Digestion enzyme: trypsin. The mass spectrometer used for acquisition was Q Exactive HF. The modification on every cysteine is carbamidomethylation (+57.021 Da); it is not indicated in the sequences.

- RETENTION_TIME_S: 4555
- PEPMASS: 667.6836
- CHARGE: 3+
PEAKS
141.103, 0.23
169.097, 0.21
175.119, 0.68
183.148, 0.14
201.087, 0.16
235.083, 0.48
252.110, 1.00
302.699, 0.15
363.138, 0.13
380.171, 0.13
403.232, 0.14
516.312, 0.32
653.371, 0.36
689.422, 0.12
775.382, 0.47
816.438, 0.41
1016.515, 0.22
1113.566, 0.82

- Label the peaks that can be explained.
  141.10 (PA-CO internal) | 169.10 (PA internal) | 175.12 (y_1) | 201.09 (AE internal) | 235.08 (b_2-NH3) | 252.11 (b_2) | 363.14 (b_3-NH3) | 380.17 (b_3) | 403.23 (y_3) | 516.31 (y_4) | 653.37 (y_5) | 775.38 (b_8) | 816.44 (y_6) | 1016.52 (y_8) | 1113.57 (y_9)

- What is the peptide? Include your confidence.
  1. NHQGPLAGLPAEYHLLDR (prob. 0.99)

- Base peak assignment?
  The m/z 252.110 peak is b_2, meaning the first 2 residues (NH), charge 1+.

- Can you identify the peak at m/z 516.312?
  That's y_4 at m/z 516.312, in other words the last 4 residues (LLDR), charge 1+.